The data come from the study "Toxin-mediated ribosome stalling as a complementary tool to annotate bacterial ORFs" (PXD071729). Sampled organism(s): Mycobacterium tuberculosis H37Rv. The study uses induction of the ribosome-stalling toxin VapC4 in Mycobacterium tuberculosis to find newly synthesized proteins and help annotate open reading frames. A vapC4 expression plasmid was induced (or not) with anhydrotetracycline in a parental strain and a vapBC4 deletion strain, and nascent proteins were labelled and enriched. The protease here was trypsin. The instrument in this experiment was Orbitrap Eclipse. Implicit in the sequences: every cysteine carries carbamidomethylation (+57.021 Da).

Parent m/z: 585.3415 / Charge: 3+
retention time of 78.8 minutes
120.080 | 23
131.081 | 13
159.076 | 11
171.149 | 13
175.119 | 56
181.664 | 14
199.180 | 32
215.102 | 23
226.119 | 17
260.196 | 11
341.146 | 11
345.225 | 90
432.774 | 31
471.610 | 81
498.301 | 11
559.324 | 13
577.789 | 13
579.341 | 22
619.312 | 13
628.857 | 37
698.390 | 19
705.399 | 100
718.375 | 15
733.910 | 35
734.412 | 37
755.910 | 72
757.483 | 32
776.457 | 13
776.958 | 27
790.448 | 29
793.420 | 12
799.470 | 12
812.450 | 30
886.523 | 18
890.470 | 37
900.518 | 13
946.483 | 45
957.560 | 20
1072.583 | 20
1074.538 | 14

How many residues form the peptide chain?
Its length is 15 residues.

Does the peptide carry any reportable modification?
No, there is none to report.

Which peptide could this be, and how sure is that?
1. LIDRPLRPSFVDGLR, probability 99%

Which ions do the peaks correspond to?
120.080 Imm-F | 175.119 y1 | 199.180 a2 | 215.102 int. VD | 345.225 y3 | 432.774 b7++ | 471.610 y12+++ | 498.301 b4 | 559.324 y5 | 579.341 prec-H2O+++ | 628.857 y11++ | 698.390 y12-NH3++ | 705.399 b12++ | 733.910 b13++ | 734.412 b13++ isotope | 755.910 y13-NH3++ | 790.448 b14++ | 793.420 y7 | 812.450 y14-NH3++ | 890.470 y8